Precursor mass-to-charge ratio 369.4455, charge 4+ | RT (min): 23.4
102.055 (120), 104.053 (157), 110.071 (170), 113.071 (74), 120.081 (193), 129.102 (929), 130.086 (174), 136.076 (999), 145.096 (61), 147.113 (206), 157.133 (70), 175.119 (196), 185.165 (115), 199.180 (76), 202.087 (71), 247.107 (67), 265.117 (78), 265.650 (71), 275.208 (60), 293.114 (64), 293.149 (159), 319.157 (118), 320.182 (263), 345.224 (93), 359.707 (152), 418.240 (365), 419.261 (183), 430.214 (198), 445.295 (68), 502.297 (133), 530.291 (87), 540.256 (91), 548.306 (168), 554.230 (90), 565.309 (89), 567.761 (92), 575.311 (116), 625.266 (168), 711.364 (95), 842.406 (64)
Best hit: LVKYEMYEGSKK
Posterior probability: 99%
Other contenders: none in contention
Explained intensity: 52%
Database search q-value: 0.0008
Residues whose order the peaks leave open: L1-K3, Y4-E5, G9-S10
Fragment matches: 147.11 = y1 +K, 275.21 = y2 +K, 419.26 = y4 +GS, 548.31 = y5 +E, 711.36 = y6 +Y, 842.41 = y7 +M, 567.76 = y9²⁺ +YE, 129.10 = y1-H2O, 130.09 = y1-NH3, 530.29 = y5-H2O, 265.65 = y5-H2O²⁺, 185.17 = a2, 102.06 = immonium E, 104.05 = immonium M, 136.08 = immonium Y

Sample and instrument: The sample material stems from Maribacter sp. MAR_2009_72. Conditions of this sample: strain: MAR_2009_72 (DSM 29384); material: cells; medium: HaHa_100V with 0.3 g/L casamino acids; treatment: galactose; dose: 2 g/L; time: harvest at OD600 0.25. Proteolysis: trypsin. The instrument was Q Exactive HF, and the fragmentation method was HCD.